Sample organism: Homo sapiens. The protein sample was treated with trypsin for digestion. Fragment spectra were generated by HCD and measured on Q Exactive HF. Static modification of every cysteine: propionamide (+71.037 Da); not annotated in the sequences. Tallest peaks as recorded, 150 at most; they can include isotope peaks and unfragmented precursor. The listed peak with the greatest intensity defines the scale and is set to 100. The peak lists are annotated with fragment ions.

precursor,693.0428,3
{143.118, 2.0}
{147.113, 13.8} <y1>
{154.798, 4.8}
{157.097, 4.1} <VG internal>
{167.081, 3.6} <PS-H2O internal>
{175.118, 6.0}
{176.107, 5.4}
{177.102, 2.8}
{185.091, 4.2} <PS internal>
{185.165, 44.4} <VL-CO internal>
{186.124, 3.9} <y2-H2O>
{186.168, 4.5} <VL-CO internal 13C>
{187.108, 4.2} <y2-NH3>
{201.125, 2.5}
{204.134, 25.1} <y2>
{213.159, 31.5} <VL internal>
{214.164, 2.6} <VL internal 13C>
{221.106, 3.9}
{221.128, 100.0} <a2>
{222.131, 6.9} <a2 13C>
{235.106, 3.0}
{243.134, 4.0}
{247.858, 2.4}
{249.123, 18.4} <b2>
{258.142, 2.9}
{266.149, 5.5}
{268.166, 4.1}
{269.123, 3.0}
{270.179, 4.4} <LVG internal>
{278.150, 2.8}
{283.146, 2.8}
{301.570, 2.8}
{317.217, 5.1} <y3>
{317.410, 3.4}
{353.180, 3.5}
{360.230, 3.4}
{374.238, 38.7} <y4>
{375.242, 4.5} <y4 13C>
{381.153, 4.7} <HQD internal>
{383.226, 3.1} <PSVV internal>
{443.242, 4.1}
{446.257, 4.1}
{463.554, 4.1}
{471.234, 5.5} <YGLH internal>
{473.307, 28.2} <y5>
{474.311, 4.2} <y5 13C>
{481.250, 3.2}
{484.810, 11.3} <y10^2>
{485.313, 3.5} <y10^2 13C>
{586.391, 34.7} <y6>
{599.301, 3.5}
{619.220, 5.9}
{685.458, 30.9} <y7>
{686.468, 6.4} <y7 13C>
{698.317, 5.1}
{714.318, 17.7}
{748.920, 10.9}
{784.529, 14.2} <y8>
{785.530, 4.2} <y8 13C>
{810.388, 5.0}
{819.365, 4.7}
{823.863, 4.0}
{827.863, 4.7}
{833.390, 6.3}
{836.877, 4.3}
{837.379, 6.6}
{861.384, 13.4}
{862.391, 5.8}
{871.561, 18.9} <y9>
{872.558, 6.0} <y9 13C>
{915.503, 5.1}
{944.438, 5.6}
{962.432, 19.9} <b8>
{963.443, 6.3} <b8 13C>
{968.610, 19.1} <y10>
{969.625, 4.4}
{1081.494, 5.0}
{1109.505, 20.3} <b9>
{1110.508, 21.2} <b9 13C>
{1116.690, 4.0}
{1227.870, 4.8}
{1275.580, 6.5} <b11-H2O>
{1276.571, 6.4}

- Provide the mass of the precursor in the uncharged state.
  Evaluating 3 × (m/z − 1.00728) gives 2076.107 Da.

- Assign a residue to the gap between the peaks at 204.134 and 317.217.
  Peak-to-peak difference 113.083; matches leucine or isoleucine (L/I), residue mass 113.084.

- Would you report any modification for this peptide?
  No, none to report.

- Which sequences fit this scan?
  TFYGLHQDFPSVVLVGLGK 99%

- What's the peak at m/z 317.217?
  Identity of m/z 317.217: y3 - the last 3 residues (LGK), charge 1+.

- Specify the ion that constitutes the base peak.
  The peak at m/z 221.128 is assigned to a2, which represents the first 2 residues (TF), charge 1+, minus CO.

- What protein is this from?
  Cytosol aminopeptidase (LAP3, P28838), residues 85 to 103.